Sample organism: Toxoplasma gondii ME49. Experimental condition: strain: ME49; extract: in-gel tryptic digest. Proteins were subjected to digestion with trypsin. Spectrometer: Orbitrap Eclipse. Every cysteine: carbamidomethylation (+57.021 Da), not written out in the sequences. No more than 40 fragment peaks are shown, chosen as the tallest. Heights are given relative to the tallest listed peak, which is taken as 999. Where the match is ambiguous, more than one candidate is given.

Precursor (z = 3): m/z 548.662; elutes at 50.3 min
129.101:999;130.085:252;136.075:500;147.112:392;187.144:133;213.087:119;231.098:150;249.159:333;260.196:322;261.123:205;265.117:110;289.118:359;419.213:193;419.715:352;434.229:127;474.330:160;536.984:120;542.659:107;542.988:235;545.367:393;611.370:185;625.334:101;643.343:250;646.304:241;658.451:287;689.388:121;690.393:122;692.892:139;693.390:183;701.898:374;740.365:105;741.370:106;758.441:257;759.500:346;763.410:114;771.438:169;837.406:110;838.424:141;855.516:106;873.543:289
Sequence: KINATDKNTLATLLK, very high, 99%
Chemical formula: C72H130N20O23
Theoretical neutral mass: 1642.9618 Da
Explained intensity: 58%
Bonds covered: 11 of 14
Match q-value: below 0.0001
Protein: Rhoptry neck protein RON8 (RON8, S8F1T4)
Protein positions: 2591-2605
Protein's organism: Toxoplasma gondii
Precursor neutral mass: 1642.964 Da
Residues whose order the peaks leave open: N3-D6
Fragment matches:
129.101:999 y1-H2O;130.085:252 y1-NH3;136.075:500 n/a;147.112:392 y1;187.144:133 y3 2+;213.087:119 n/a;231.098:150 n/a;249.159:333 n/a;260.196:322 y2;261.123:205 n/a;265.117:110 n/a;289.118:359 n/a;419.213:193 n/a;419.715:352 n/a;434.229:127 n/a;474.330:160 y4;536.984:120 n/a;542.659:107 p-H2O 3+;542.988:235 p-NH3 3+;545.367:393 y5;611.370:185 n/a;625.334:101 b6-H2O;643.343:250 b6;646.304:241 n/a;658.451:287 y6;689.388:121 n/a;690.393:122 n/a;692.892:139 b13 2+;693.390:183 y13-NH3 2+;701.898:374 y13 2+;740.365:105 n/a;741.370:106 n/a;758.441:257 y14 2+;759.500:346 y7;763.410:114 n/a;771.438:169 b7;837.406:110 n/a;838.424:141 n/a;855.516:106 n/a;873.543:289 y8